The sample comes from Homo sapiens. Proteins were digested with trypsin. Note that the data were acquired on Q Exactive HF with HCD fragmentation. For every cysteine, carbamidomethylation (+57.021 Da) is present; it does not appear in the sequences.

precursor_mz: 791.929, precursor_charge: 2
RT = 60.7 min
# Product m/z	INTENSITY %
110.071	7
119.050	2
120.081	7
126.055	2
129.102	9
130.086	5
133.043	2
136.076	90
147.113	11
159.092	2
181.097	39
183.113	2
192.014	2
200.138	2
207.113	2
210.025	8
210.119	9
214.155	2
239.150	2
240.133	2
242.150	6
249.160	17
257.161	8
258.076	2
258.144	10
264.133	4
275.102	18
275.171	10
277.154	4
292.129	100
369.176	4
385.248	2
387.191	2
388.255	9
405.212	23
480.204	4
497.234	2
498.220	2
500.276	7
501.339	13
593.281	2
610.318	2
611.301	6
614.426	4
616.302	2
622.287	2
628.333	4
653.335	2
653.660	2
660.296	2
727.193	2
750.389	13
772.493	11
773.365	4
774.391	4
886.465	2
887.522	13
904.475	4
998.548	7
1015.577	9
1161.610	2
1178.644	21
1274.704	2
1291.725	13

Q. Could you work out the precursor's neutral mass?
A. It is 1581.843 Da, since (m/z − 1.00728) × 2 gives that value.

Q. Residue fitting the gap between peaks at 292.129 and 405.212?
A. Spacing 113.083 -> leucine or isoleucine (L/I), residue mass 113.084.

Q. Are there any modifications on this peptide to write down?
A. Modifications to report: none.

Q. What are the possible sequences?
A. YQIYQDGTLLIQK (high)

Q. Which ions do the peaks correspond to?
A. 292.13: b2 | 136.08: imm(Y) | 405.21: b3 | 1178.64: y10 | 275.10: b2-NH3 | 249.16: internal IY-CO | 1291.73: y11 | 887.52: y8 | 501.34: y4 | 772.49: y7 | 147.11: y1 | 275.17: y2 | 258.14: y2-NH3 | 388.26: y3 | 129.10: y1-H2O | 1015.58: y9 | 257.16: y2-H2O | 998.55: y9-NH3 | 242.15: internal QI | 130.09: y1-NH3 | 277.15: internal IY | 264.13: a2 | 614.43: y5 | 214.16: internal QI-CO | 1161.61: y10-NH3 | 385.25: internal GTLL | 1274.70: y11-NH3

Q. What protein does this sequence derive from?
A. Matrix-remodeling-associated protein 5 (MXRA5, Q9NR99), residues 2395 to 2407.